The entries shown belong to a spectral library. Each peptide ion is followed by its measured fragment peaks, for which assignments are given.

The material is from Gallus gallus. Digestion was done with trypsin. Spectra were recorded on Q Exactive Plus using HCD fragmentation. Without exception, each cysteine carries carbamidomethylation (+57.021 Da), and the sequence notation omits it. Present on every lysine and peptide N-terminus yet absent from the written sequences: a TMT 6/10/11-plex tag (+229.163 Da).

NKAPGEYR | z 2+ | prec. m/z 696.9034
103.1027 79
118.2615 77
148.6329 85
167.1204 105
175.1188 626 y1+
213.5742 95
230.1703 430 tag ion
338.1822 968 y2+
386.7601 125
392.2090 233
458.3866 94
477.8416 100
525.2961 92 y7++
528.3134 142 b6++
540.1897 97
618.8517 171
621.3018 144 y5+
666.8832 164
686.3592 163
688.3889 999 p-NH3++
690.1608 89
692.3353 104 y6+
693.3486 97
762.3803 180
772.5071 129 b3+
783.4104 390
1008.5242 130
1055.6238 467 b6+
1080.4991 142
1163.6390 133
1218.6477 241
1234.6726 241
1235.6740 720
Confidence: very high